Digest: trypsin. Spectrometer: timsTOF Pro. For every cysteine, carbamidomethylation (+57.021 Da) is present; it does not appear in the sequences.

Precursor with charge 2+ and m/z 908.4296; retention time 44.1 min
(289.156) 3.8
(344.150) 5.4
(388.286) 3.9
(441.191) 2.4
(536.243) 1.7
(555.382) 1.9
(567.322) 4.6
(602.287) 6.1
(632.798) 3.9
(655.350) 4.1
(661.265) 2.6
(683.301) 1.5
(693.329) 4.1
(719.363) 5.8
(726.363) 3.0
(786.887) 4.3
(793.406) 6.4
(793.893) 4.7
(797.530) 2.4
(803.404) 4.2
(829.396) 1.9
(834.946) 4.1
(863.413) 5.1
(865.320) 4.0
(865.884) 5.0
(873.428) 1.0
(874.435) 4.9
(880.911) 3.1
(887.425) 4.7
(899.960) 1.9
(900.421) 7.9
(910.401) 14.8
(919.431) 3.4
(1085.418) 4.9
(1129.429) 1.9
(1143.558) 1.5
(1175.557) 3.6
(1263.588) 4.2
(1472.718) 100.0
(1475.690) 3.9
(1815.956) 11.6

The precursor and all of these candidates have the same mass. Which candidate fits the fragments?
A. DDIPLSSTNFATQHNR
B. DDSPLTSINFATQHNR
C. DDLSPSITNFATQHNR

A - DDIPLSSTNFATQHNR.

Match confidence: confident
Peak assignments: y2 = 289.156 | b3 = 344.150 | b4 = 441.191 | y9-NH3 2+ = 536.243 | y6 = 726.363 | y14 2+ = 793.406 | b8 = 829.396 | y7 = 873.428 | y10 = 1175.557 | y13 = 1472.718